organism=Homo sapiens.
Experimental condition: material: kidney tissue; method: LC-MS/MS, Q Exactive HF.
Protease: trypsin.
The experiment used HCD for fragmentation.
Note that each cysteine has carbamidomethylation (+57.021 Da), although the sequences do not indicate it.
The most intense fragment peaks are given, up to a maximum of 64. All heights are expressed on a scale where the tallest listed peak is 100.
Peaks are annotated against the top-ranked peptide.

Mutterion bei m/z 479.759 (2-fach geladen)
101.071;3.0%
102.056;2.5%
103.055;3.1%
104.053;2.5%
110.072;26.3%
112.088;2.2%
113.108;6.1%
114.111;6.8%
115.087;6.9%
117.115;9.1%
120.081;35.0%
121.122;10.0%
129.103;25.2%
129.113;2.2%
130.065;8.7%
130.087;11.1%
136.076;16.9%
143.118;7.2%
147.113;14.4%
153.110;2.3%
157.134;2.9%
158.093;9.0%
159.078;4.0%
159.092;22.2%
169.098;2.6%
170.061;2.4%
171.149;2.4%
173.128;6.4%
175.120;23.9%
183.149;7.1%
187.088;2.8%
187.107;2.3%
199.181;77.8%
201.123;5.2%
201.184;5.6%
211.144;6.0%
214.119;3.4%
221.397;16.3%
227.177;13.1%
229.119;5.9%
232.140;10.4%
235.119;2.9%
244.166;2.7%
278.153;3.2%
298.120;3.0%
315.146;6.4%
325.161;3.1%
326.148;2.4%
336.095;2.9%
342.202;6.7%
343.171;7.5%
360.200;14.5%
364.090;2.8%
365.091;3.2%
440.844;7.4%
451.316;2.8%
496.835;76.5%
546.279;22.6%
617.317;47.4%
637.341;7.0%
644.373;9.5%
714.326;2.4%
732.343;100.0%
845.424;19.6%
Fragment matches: imm(Q) at 101.071 | imm(R-NH3) at 112.088 | imm(R) at 129.113 | y1-NH3 at 158.093 | imm(W) at 159.092 | y1 at 175.120 | a2 at 199.181 | int LD-CO at 201.123 | b2 at 227.177 | int LD at 229.119 | y2 at 232.140 | int WQ at 315.146 | b3 at 342.202 | y3-NH3 at 343.171 | y3 at 360.200 | y4 at 546.279 | y5 at 617.317 | y6-H2O at 714.326 | y6 at 732.343 | y7 at 845.424
Leading candidate: LLDAWQGR
Chance of being right: 99%
Modifications: none; Matched intensity: 51%; Precursor neutral mass: 957.503 Da